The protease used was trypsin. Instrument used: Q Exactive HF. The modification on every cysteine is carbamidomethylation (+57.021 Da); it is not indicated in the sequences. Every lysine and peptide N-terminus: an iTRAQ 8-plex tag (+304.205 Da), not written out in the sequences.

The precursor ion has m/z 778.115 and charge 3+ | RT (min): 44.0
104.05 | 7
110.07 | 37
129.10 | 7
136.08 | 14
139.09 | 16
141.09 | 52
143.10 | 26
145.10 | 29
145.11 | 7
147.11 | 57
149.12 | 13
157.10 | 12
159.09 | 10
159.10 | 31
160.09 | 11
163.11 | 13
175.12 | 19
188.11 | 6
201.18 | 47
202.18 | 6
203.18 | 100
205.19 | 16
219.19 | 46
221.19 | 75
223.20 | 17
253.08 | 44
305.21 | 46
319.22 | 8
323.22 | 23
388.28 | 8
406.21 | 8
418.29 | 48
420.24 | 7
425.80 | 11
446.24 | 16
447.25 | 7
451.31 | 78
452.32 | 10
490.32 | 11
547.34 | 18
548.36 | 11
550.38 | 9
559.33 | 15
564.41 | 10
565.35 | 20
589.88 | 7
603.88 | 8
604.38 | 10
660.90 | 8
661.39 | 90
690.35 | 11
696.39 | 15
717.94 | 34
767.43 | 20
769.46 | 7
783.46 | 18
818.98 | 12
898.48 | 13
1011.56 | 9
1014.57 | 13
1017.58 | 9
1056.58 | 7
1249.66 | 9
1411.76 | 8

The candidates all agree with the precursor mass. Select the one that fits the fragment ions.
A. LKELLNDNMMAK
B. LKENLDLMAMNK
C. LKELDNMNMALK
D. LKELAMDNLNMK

Final answer: B, LKENLDLMAMNK.

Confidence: firm
Annotated peaks:
* 104.05 = imm M
* 305.21 = cleaved tag
* 418.29 = b1
* 425.80 = b2++
* 451.31 = y1
* 490.32 = b3++
* 547.34 = b4++
* 565.35 = y2
* 603.88 = b5++
* 661.39 = b6++
* 696.39 = y3
* 717.94 = b7++
* 767.43 = y4
* 783.46 = b8++
* 818.98 = b9++
* 898.48 = y5
* 1011.56 = y6